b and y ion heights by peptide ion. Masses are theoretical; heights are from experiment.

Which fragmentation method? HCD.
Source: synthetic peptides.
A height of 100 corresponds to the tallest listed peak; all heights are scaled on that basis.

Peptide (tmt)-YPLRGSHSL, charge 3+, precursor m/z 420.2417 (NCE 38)
110.071, 100% immonium H
132.102, 29% y1
219.134, 24% y2
356.193, 1% y3
380.239, 16% b4(2+)
393.234, 69% b1
408.750, 11% b5(2+)
452.266, 59% b6(2+)
490.286, 4% b2
520.796, 20% b7(2+)
564.312, 4% b8(2+)
603.370, 8% b3
866.484, 3% y8
903.525, 4% b6

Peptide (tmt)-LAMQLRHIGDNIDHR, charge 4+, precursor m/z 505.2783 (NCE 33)
156.593, 6% y2(2+)
175.119, 19% y1
214.106, 4% y3(2+)
270.648, 6% y4(2+)
312.178, 100% y2
327.670, 4% y5(2+)
343.254, 5% b1
360.550, 6% b7(3+)
385.183, 2% y6(2+)
413.694, 2% y7(2+)
414.291, 12% b2
417.252, 7% b9(3+)
427.205, 41% y3
455.594, 40% b10(3+)
470.236, 4% y8(2+)
471.791, 24% b6(2+)
493.608, 35% b11(3+)
531.303, 5% b12(3+)
540.321, 66% b7(2+)
545.332, 6% b3
569.645, 8% b13(3+)
596.863, 11% b8(2+)
615.331, 2% b14(3+)
625.374, 6% b9(2+)
654.332, 8% y5
673.390, 3% b4
682.887, 32% b10(2+)
737.387, 1% y12(2+)
739.909, 46% b11(2+)
769.359, 3% y6
826.380, 6% y7
853.964, 5% b13(2+)
942.576, 1% b6

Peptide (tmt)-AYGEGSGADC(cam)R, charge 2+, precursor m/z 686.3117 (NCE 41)
175.119, 18% y1
301.207, 22% b1
335.150, 100% y2
464.271, 8% b2
521.292, 6% b3
650.335, 10% b4
707.356, 6% b5
722.289, 10% y7
794.388, 5% b6
851.410, 7% b7
908.353, 5% y9
922.447, 4% b8
1037.474, 16% b9
1071.416, 7% y10
1197.504, 4% b10

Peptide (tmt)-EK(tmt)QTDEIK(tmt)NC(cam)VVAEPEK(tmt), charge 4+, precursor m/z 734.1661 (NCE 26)
301.689, 25% y3(2+)
530.806, 12% b5(2+)
602.371, 50% y3
678.382, 25% b11(3+)
711.404, 50% b12(3+)
735.083, 25% b13(3+)
778.098, 100% b14(3+)
802.451, 12% y5

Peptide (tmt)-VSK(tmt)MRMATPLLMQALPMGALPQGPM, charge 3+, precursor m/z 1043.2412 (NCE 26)
247.111, 16% y2
304.133, 14% y3
432.191, 2% y4
529.244, 100% y5
642.328, 8% y6
682.401, 3% b8(2+)
770.387, 2% y8
787.470, 2% b10(2+)
844.012, 4% b11(2+)
909.532, 5% b12(2+)
973.561, 5% b13(2+)
998.480, 15% y10
1009.080, 16% b14(2+)
1065.622, 55% b15(2+)
1111.564, 2% y11
1179.669, 4% b17(2+)
1208.179, 3% b18(2+)
1243.698, 18% b19(2+)
1300.240, 63% b20(2+)
1412.796, 3% b22(2+)
1441.306, 3% b23(2+)

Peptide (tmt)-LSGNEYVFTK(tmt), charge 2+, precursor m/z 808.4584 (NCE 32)
343.254, 100% b1
376.276, 65% y1
430.286, 34% b2
477.323, 63% y2
487.308, 14% b3
601.351, 25% b4
624.392, 98% y3
723.460, 42% y4
730.393, 68% b5
886.524, 43% y5
893.457, 63% b6
992.525, 64% b7
1015.566, 14% y6
1129.609, 9% y7
1139.593, 27% b8
1186.631, 23% y8
1240.641, 19% b9
1273.663, 64% y9

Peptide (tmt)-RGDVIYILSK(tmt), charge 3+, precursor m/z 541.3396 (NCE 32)
279.664, 47% b3(2+)
288.700, 3% y3(2+)
329.198, 18% b4(2+)
376.276, 20% y1
385.740, 36% b5(2+)
463.308, 94% y2
467.271, 100% b6(2+)
523.813, 64% b7(2+)
576.392, 87% y3
580.355, 25% b8(2+)
623.871, 5% b9(2+)
657.388, 7% b4
689.476, 25% y4
770.472, 17% b5
852.539, 12% y5
933.536, 25% b6
965.623, 2% y6
1046.620, 9% b7
1064.692, 4% y7

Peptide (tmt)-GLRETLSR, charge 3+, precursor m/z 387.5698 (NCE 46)
175.119, 86% y1
262.151, 40% y2
278.692, 18% b3(2+)
287.192, 100% b1
343.213, 8% b4(2+)
375.235, 24% y3
381.217, 3% y6(2+)
393.737, 4% b5(2+)
400.276, 39% b2
437.759, 1% y7(2+)
476.283, 25% y4
605.325, 18% y5
786.467, 1% b5

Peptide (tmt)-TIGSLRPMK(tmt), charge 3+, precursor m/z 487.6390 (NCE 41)
302.688, 9% y3(2+)
331.218, 30% b1
376.276, 68% y1
429.274, 24% b6(2+)
444.302, 18% b2
501.323, 31% b3
507.316, 34% y2
509.307, 11% y7(2+)
565.849, 14% y8(2+)
588.355, 69% b4
604.369, 100% y3
701.440, 18% b5

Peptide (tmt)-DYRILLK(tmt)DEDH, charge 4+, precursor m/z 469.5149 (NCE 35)
156.077, 85% y1
271.104, 15% y2
332.684, 12% b3(2+)
345.197, 100% b1
389.226, 1% b4(2+)
400.146, 4% y3
436.719, 3% y5(2+)
445.768, 2% b5(2+)
454.295, 3% b7(3+)
492.638, 41% b8(3+)
493.261, 3% y6(2+)
502.311, 1% b6(2+)
508.260, 3% b2
510.954, 55% y10(3+)
515.173, 2% y4
535.652, 12% b9(3+)
549.803, 5% y7(2+)
573.994, 55% b10(3+)
606.345, 3% y8(2+)

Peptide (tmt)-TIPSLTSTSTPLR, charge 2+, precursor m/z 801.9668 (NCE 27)
175.119, 13% y1
331.218, 47% b1
385.256, 6% y3
444.302, 94% b2
486.303, 2% y4
573.336, 2% y5
580.320, 3% y11(2+)
628.387, 3% b4
636.862, 3% y12(2+)
674.383, 2% y6
741.471, 5% b5
761.415, 3% y7
842.518, 3% b6
862.463, 7% y8
929.551, 2% b7
975.547, 2% y9
1030.598, 3% b8
1062.579, 5% y10
1117.630, 4% b9
1159.632, 100% y11
1218.678, 9% b10
1272.716, 15% y12
1428.815, 5% b12

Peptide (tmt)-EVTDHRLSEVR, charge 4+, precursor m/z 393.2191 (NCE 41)
175.119, 35% y1
274.187, 41% y2
299.507, 3% y7(3+)
359.213, 100% b1
380.227, 5% y6(2+)
403.230, 4% y3
448.757, 25% y7(2+)
458.281, 20% b2
490.262, 10% y4
506.270, 1% y8(2+)
559.329, 2% b3
603.346, 18% y5
674.356, 5% b4
811.415, 1% b5

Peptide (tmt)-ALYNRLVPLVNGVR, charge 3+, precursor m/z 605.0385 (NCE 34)
175.119, 62% y1
331.209, 23% y3
377.732, 15% y7(2+)
414.291, 15% b2
424.253, 46% b5(2+)
480.795, 15% b6(2+)
530.329, 38% b7(2+)
577.355, 31% b3
635.398, 31% b9(2+)
657.404, 8% y6
684.932, 23% b10(2+)
741.953, 15% b11(2+)
754.457, 100% y7
756.954, 8% y13(2+)
770.464, 46% b12(2+)
819.998, 23% b13(2+)
853.525, 8% y8
966.609, 15% y9